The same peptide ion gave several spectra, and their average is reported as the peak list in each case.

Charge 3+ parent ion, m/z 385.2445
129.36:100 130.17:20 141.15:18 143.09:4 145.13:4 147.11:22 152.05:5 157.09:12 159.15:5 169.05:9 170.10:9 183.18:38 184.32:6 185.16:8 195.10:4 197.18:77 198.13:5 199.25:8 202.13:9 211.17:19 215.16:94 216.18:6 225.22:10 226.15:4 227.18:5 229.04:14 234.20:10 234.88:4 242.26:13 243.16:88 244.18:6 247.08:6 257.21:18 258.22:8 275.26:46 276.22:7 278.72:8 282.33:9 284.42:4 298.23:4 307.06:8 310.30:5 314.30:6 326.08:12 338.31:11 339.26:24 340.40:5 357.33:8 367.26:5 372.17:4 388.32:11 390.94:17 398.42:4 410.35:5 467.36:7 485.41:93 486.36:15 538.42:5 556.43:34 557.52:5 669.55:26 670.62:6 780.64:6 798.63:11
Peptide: ELLELAPIKK (99%)
PTMs: none; Elemental formula: C54H96N12O15; Theoretical neutral mass: 1152.7118 Da; Explained intensity: 48%; Bonds covered: 8 of 9; Order taken from the database: E1-L2
Matched peaks: y1 147.11; y2 275.26; y3 388.32; y4 485.41; y5 556.43; y5++ 278.72; y6 669.55; y7 798.63; b2 243.16; y2-H2O 257.21; y7-H2O++ 390.94; b2-H2O 225.22; b3-H2O 338.31; a2 215.16; y4 isotope 486.36; y5 isotope 557.52; y6 isotope 670.62

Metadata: Species sampled: Zea mays. The spectra were recorded with HCD fragmentation. MS2 resolution: low (0.5 m/z tolerance).